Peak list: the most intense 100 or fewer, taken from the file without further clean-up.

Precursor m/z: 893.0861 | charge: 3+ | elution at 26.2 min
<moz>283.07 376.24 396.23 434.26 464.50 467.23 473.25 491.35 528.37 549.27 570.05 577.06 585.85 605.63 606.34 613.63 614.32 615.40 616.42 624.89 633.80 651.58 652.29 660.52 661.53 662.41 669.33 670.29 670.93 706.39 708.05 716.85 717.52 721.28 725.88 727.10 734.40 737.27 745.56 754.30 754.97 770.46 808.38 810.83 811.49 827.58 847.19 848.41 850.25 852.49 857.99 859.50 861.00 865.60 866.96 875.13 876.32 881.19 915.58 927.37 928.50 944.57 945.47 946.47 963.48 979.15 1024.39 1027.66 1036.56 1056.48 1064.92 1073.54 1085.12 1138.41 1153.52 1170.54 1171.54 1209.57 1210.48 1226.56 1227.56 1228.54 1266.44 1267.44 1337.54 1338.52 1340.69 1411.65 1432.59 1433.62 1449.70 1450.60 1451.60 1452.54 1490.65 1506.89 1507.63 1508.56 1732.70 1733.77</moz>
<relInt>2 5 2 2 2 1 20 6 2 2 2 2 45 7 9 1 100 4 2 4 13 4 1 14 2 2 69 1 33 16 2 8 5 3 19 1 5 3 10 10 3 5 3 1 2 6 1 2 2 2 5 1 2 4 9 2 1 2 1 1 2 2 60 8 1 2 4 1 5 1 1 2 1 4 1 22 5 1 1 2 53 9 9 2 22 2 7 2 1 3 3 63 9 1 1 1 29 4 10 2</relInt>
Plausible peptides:
  [+229.1629]-GM[+15.9949]N[+0.9840]GDSSENQALGPQPNQDDK[+229.1629], 98%
Theoretical neutral mass: 2676.2339 Da | Explained intensity: 87% | Source protein: Beta/gamma crystallin domain-containing protein 1 (CRYBG1, Q9Y4K1) | Location: 766-786
Marked peaks: 376.24 y(1) +K[+229.1629], 491.35 y(2) +D, 606.34 y(3) +D, 734.40 y(4) +Q, 945.47 y(6) +PN, 1170.54 y(8) +PQ, 585.85 y(8)^2, 1227.56 y(9) +G, 614.32 y(9)^2, 1340.69 y(10) +L, 670.93 y(10)^2, 706.39 y(11)^2 +A, 770.46 y(12)^2 +Q, 827.58 y(13)^2 +N, 549.27 b(3) +[+229.1629]-GM[+15.9949]N[+0.9840], 721.28 b(5) +GD, 808.38 b(6) +S, 1024.39 b(8) +SE, 1138.41 b(9) +N, 1266.44 b(10) +Q, 633.80 b(10)^2, 1337.54 b(11) +A, 669.33 b(11)^2, 1450.60 b(12) +L, 725.88 b(12)^2, 1507.63 b(13) +G, 754.30 b(13)^2, 1732.70 b(15) +PQ, 866.96 b(15)^2, 624.89 b(10)-H2O^2, 660.52 b(11)-H2O^2, 1433.62 b(12)-NH3, 716.85 b(12)-H2O^2, 745.56 b(13)-H2O^2, 857.99 b(15)-H2O^2, 473.25 y(2)-H2O or y(6)^2, 946.47 y(6) 13C, 1171.54 y(8) 13C, 1228.54 y(9) 13C, 1267.44 b(10) 13C, 1338.52 b(11) 13C, 1451.60 b(12) 13C, 1508.56 b(13) 13C, 1733.77 b(15) 13C

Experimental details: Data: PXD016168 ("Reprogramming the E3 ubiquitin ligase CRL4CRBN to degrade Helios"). The specimen is from Homo sapiens. The proteins underwent trypsin digestion. Spectra were recorded on Orbitrap Fusion Lumos using CID fragmentation. The fragment scans are low resolution (about ±0.5 m/z).